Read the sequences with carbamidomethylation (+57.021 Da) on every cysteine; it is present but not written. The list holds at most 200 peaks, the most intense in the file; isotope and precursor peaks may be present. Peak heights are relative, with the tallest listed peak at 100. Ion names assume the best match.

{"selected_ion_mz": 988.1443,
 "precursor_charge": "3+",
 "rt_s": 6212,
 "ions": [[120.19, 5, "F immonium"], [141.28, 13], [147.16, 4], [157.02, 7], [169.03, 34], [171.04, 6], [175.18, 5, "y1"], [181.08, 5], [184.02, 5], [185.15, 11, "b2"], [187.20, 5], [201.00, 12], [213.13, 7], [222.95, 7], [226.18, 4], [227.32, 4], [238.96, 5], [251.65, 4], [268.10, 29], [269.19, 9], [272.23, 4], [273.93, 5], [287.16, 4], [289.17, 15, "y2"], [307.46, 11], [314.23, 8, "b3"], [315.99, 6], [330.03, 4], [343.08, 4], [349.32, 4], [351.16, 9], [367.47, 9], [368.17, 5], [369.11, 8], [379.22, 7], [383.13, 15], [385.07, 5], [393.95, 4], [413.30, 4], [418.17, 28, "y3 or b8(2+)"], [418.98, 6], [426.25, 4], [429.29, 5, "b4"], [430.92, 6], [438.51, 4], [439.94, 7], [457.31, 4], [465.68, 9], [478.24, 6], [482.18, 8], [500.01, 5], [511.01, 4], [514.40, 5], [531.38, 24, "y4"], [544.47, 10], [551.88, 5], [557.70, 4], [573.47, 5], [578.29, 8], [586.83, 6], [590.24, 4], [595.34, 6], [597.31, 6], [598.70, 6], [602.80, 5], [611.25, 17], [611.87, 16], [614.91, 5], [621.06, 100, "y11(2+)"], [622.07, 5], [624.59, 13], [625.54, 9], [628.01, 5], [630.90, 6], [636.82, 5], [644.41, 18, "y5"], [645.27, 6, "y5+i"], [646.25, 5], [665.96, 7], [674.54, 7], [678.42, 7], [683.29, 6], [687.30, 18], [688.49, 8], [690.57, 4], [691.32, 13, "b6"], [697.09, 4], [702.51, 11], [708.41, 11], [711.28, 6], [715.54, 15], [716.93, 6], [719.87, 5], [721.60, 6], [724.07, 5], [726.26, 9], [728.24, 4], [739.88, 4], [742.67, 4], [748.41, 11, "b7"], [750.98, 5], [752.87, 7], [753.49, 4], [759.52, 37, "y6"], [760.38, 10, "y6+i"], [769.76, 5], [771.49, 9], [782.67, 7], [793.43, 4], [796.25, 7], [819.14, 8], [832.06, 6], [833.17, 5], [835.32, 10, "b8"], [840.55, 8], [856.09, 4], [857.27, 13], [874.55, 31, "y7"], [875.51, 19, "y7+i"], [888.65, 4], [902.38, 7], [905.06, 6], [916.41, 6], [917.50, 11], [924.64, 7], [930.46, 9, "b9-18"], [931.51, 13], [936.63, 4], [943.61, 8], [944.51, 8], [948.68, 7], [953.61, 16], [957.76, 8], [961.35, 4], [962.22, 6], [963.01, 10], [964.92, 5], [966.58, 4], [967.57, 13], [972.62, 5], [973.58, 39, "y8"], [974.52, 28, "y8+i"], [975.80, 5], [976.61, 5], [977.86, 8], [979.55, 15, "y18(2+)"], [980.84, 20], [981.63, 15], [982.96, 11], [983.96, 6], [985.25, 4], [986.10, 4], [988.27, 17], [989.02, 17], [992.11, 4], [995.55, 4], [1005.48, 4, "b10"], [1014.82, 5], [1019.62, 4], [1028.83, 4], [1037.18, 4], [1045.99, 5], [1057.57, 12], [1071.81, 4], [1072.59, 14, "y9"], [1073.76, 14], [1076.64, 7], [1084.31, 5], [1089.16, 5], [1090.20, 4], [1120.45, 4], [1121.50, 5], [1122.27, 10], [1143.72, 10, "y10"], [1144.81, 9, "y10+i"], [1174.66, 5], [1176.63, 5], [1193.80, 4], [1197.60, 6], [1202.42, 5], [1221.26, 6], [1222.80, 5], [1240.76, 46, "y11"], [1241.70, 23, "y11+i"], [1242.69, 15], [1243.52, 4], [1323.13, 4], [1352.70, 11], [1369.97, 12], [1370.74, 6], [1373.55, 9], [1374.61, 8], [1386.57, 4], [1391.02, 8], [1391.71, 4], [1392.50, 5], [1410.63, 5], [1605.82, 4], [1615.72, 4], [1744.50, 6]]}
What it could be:
* IAEDDFGSLGDTSTLAEPAVVDDLIENR (prob. 99%)
Mods: none
Theoretical neutral mass: 2961.4091 Da
Mass error: +0.7 ppm
Explained intensity: 31%
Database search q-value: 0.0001
From protein: Acetyl-coenzyme A synthetase (acsA, A9W5V0)
Residues: 617-644
Taxon: Methylorubrum extorquens

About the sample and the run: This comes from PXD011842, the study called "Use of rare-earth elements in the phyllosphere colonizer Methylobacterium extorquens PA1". The sample was prepared from Methylorubrum extorquens PA1. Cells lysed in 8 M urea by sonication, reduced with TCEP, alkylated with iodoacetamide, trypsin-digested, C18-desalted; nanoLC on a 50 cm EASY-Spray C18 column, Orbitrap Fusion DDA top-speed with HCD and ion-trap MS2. The sample: strain: PA1; material: bacterial cells. The enzyme used for digestion was trypsin. Instrument: Orbitrap Fusion; fragmentation: HCD. MS2 resolution: low (0.5 m/z tolerance).